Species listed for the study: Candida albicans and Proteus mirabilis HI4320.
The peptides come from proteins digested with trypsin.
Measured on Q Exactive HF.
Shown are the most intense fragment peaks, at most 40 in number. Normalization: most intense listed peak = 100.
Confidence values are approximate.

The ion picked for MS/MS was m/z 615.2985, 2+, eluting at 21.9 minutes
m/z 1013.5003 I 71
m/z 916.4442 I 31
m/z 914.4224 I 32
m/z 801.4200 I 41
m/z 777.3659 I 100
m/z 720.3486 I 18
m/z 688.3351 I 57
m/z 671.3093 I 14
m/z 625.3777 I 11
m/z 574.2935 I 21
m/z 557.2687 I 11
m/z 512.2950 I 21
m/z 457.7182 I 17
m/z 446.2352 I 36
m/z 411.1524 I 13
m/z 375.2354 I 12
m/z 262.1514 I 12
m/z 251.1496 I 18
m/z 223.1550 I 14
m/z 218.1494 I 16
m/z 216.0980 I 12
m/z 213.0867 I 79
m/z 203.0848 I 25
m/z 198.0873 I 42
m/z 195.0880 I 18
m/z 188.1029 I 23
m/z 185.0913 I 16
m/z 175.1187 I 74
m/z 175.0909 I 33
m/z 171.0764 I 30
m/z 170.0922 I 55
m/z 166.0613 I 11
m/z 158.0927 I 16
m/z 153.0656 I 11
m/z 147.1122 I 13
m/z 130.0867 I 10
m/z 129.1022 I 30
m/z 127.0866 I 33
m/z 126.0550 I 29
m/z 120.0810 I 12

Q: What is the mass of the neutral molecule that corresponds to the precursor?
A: 1228.582 Da, from (m/z − 1.00728) × 2.

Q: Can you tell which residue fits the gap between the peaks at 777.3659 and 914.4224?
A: The gap amounts to 137.0565; the matching residue is histidine (H) at residue mass 137.0589.

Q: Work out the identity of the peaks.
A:
175.1187 → y_1
720.3486 → y_6
777.3659 → y_7
914.4224 → y_8
457.7182 → y_8^2
203.0848 → b_2
158.0927 → y_1-NH3
175.0909 → a_2

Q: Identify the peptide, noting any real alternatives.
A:
1. AMLHGC[Carbamidomethyl]TIGNR, 90%
Apparently also in the isolation window: QSPDINQGVDR [z=2] - b_2 216.0980, y_4 446.2352, y_5 574.2935, y_6 688.3351, y_7 801.4200, y_8 916.4442, y_9 1013.5003